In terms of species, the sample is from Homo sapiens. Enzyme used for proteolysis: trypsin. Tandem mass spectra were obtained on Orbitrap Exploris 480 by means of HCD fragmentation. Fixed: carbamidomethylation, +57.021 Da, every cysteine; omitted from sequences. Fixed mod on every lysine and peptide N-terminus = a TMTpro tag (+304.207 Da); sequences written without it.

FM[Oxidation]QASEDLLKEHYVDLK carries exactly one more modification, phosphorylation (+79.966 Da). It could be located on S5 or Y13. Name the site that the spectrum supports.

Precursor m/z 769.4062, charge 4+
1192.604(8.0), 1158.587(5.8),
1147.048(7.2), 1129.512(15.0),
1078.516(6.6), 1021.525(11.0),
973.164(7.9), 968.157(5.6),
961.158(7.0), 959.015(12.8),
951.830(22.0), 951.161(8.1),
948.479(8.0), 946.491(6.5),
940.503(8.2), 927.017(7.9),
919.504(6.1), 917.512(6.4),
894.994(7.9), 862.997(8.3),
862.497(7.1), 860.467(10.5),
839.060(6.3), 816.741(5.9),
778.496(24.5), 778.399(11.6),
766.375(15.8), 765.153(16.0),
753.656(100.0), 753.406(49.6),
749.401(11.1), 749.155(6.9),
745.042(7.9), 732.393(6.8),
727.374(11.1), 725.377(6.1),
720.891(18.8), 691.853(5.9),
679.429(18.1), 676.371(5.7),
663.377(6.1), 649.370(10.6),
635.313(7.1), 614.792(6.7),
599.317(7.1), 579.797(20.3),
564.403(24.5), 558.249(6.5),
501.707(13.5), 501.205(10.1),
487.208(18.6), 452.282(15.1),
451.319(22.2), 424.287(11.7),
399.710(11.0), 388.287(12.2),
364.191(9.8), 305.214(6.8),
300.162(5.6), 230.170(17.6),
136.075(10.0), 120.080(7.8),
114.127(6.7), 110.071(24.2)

The modification lies on Y13, hence FM[Oxidation]QASEDLLKEHY[Phospho]VDLK. Judged by y6++ at 579.797, b11++ at 959.015 and b7 at 1129.512, the fit is to Y13 and not to S5.

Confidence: almost certain, 99%
Labelled peaks:
mz,ion
753.656,prec-CH4SO++++ isotope
753.406,prec-CH4SO++++
778.496,y4
564.403,y2
110.071,imm H
451.319,y1
579.797,y6++
679.429,y3
765.153,prec-NH3++++
766.375,b13+++
452.282,b1
1129.512,b7
959.015,b11++
424.287,a1
727.374,b3
1021.525,y5
649.370,y10+++
860.467,y8++
136.075,imm Y
120.080,imm F
599.317,b2
635.313,y7-H2O++
305.214,intact tag
663.377,b3-CH4SO
1158.587,y6